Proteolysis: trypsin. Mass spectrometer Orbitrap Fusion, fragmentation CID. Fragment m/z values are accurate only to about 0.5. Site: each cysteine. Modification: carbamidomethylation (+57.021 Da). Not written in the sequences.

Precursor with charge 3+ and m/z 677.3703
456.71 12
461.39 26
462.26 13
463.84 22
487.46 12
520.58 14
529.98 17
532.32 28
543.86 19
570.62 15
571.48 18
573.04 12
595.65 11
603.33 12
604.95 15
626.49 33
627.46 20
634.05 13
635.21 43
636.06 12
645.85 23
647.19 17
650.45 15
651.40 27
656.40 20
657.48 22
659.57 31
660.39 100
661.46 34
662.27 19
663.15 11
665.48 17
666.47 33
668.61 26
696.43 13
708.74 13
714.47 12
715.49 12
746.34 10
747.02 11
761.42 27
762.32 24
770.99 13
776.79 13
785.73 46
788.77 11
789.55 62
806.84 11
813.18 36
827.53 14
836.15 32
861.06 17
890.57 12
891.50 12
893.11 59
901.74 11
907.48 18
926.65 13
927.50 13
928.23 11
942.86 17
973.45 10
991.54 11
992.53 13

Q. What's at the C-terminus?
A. K, that is, lysine.

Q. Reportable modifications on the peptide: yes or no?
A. None.

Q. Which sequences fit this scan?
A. GRSAPLNMVITETGAATAAAK
P(correct): 0.99

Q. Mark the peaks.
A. 461.39 = y5+; 520.58 = b10++; 532.32 = y6+; 603.33 = y7+; 626.49 = b12-H2O++; 635.21 = b12++; 660.39 = y8+; 661.46 = y8+ M+1; 696.43 = b7+; 714.47 = b14++; 761.42 = y9+; 785.73 = b16++; 827.53 = b8+; 836.15 = b17++; 890.57 = y10+; 926.65 = b9+; 991.54 = y11+

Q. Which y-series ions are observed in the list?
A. y5, y6, y7, y8, y9, y10 and y11.